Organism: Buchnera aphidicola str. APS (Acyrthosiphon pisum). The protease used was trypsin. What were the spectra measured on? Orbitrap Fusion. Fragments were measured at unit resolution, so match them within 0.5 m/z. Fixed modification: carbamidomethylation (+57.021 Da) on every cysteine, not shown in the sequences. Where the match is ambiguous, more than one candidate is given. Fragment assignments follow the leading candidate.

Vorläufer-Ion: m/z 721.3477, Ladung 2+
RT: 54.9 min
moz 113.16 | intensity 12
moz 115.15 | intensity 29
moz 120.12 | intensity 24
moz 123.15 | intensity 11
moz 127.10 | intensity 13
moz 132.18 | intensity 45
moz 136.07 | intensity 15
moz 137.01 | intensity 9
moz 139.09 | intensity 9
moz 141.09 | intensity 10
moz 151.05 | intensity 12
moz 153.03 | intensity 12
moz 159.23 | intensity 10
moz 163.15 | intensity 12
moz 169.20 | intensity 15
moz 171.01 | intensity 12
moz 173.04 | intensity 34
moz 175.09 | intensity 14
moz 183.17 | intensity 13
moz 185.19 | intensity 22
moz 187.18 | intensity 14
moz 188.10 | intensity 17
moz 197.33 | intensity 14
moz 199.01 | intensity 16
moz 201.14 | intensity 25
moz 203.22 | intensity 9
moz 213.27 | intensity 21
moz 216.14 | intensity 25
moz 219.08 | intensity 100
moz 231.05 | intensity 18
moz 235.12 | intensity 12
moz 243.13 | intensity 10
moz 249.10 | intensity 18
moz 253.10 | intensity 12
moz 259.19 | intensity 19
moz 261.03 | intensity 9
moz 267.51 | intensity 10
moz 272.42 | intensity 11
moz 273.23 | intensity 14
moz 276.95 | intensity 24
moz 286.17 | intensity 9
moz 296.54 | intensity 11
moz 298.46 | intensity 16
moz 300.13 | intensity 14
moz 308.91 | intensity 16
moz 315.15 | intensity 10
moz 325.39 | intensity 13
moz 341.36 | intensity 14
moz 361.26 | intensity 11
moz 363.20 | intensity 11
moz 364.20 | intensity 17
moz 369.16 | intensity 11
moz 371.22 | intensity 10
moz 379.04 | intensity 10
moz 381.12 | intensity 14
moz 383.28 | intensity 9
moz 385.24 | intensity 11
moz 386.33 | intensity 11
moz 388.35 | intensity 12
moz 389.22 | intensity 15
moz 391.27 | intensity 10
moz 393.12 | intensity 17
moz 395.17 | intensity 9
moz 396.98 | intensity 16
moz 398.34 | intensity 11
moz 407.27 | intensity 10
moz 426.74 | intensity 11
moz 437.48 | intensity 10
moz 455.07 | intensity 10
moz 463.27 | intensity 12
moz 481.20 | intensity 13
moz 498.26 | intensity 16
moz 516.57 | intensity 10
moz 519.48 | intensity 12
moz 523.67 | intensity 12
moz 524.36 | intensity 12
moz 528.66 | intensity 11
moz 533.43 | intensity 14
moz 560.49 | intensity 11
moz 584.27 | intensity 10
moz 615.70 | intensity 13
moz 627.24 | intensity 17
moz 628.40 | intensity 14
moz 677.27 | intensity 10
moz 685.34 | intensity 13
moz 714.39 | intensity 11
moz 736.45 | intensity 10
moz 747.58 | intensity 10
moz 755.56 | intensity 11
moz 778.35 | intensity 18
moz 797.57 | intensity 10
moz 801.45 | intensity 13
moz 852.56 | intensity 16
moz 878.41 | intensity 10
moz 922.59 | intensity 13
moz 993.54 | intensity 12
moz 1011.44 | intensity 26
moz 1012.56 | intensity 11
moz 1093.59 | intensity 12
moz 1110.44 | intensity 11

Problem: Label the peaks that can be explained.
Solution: 120.12: imm F; 132.18: y1; 188.10: a2; 199.01: b2-NH3; 216.14: b2; 219.08: y2; 273.23: b3; 369.16: b4-NH3; 386.33: b4; 533.43: b5; 778.35: b7-NH3; 878.41: b8-H2O; 1011.44: b9; 1012.56: b9 M+1; 1110.44: b10

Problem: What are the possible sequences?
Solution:
* NTGLFDM[Oxidation]TDVLSL: confident, 99%